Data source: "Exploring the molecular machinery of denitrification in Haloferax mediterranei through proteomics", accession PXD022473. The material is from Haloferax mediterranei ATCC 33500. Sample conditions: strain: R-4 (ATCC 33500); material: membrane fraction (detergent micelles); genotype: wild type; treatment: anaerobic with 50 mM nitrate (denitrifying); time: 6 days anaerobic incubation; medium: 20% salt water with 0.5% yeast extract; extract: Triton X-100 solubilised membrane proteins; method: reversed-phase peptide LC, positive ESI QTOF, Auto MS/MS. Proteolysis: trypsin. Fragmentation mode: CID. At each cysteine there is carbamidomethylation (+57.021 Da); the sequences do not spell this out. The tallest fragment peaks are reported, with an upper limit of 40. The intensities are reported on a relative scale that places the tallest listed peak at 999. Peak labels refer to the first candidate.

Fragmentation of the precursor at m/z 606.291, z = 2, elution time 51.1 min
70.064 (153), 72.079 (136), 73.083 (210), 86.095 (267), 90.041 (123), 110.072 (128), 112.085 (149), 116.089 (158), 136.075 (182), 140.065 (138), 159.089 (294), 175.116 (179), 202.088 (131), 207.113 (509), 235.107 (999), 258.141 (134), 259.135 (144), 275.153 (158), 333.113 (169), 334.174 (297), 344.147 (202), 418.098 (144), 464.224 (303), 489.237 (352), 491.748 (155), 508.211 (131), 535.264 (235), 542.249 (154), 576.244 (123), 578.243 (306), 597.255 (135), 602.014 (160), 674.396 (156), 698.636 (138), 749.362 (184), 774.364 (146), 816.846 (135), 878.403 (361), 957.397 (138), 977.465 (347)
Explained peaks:
175.12 → y1+
464.22 → y4+
535.26 → y5+
749.36 → y7+
878.40 → y8+
977.47 → y9+
489.24 → y9++
235.11 → b2+
334.17 → b3+
578.24 → b5+
207.11 → a2+
258.14 → internal VAS
72.08 → V immonium
136.08 → Y immonium
Best hit: AYVEDVASAMR, near certain, 99%
PTMs: none
Calculated monoisotopic mass: 1210.5652 Da
Bonds covered: 7 of 10
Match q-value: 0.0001
Source protein: Epimerase (HFX_0842, I3R2V3)
Location: 199-209
Precursor neutral mass: 1210.567 Da